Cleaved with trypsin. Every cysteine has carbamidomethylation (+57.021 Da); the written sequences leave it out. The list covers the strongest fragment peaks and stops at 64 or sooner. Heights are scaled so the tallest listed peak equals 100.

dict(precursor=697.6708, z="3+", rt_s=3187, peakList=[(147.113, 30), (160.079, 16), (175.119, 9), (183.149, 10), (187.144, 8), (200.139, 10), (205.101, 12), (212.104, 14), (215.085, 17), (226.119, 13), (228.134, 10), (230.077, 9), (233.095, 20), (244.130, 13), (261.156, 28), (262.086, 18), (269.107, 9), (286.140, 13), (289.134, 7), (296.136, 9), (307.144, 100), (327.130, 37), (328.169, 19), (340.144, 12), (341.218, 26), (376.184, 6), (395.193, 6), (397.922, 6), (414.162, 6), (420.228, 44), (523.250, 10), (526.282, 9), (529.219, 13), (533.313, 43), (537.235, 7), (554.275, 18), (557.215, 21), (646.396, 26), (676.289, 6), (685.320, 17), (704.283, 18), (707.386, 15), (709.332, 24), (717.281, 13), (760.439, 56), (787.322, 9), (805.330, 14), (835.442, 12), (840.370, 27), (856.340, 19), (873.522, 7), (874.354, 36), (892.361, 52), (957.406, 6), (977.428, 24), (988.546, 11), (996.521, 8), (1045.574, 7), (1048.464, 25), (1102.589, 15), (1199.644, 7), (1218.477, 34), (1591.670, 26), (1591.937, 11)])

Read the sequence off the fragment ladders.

The precursor sits at m/z 697.6708 with charge 3+, so the neutral mass is 2089.991 Da.

y-ion series, C-terminus onward, starting at 19.018 (water plus a proton):
y1 147.113: +128.095 = K
y2 307.144: +160.031 = C(+57.02)
y3 420.228: +113.084 = L/I
y4 533.313: +113.085 = L/I
y5 646.396: +113.083 = L/I
y6 760.439: +114.043 = N
y7 873.522: +113.083 = L/I
y8 988.546: +115.024 = D
y9 1102.589: +114.043 = N
y10 1199.644: +97.055 = P
Between the last y ion and the whole peptide (MH+): 891.35 = unidentified residues

b series | from N-terminus | start H+ (1.007):
b2 262.086: +261.079 = a mass that would fit C(+57.02) + T, or M(+15.99) + N
b 557.215: +295.129 = unidentified residues
b 704.283: +147.068 = F
b 805.330: +101.047 = T
b 892.361: +87.031 = S
b 1218.477: +326.116 = a mass that would fit Y + Y

From these steps alone: {261.079}{295.129}FTSPNDLNLLLCK. Read L as L or I.

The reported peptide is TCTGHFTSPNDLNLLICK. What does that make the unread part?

261.079 Da is TC[Carbamidomethyl], whose residues add up to 261.078.
295.129 Da is TGH, whose residues add up to 295.128.
Whole peptide: calculated 2089.992 Da, measured 2089.991.

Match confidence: near certain
Matched peaks: 147.113 y1, 307.144 y2, 420.228 y3, 533.313 y4, 646.396 y5, 760.439 y6, 873.522 y7, 988.546 y8, 1102.589 y9, 1199.644 y10, 262.086 b2, 557.215 b5, 704.283 b6, 805.330 b7, 892.361 b8, 1218.477 b11, 289.134 y2-H2O, 787.322 b7-H2O, 874.354 b8-H2O, 529.219 a5, 676.289 a6, 200.139 int(LN-CO), 212.104 int(PN), 228.134 int(LN), 230.077 int(ND), 286.140 int(TSP), 296.136 int(TGH), 327.130 int(PND), 341.218 int(LNL), 414.162 int(SPND)